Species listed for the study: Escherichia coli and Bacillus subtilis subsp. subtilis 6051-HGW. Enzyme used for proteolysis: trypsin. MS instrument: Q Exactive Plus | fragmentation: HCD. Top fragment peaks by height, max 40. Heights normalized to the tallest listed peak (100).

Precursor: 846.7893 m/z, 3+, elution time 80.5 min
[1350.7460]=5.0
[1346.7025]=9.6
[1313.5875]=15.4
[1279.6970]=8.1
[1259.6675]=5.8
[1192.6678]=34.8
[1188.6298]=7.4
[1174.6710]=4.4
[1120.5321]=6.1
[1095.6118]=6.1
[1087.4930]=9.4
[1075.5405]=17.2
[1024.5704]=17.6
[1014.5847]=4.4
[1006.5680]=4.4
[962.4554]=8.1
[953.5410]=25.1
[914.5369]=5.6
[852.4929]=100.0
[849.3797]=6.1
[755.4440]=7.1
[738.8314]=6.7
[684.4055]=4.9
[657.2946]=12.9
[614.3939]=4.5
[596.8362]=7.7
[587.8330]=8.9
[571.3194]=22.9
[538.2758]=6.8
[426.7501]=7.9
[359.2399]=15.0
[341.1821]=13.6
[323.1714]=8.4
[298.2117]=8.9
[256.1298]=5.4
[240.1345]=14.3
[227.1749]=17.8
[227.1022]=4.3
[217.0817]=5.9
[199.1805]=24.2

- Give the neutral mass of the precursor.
  M = (m/z − 1.00728) × 3 = 2537.346 Da.

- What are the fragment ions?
  359.24: y3, 571.32: y5, 684.41: y6, 755.44: y7, 852.49: y8, 426.75: y8^2, 953.54: y9, 1024.57: y10, 1095.61: y11, 1192.67: y12, 596.84: y12^2, 1279.70: y13, 1350.75: y14, 227.17: b2, 298.21: b3, 1075.54: b10, 538.28: b10^2, 1188.63: b11, 1259.67: b12, 1346.70: b13, 1006.57: y10-H2O, 1174.67: y12-H2O, 587.83: y12-H2O^2, 199.18: a2, 240.13: PAA internal, 256.13: ASP internal, 341.18: PAAT internal

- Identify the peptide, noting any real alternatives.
  IIAYNKDGEAIASPAATPALPDIAR
Confidence: 0.99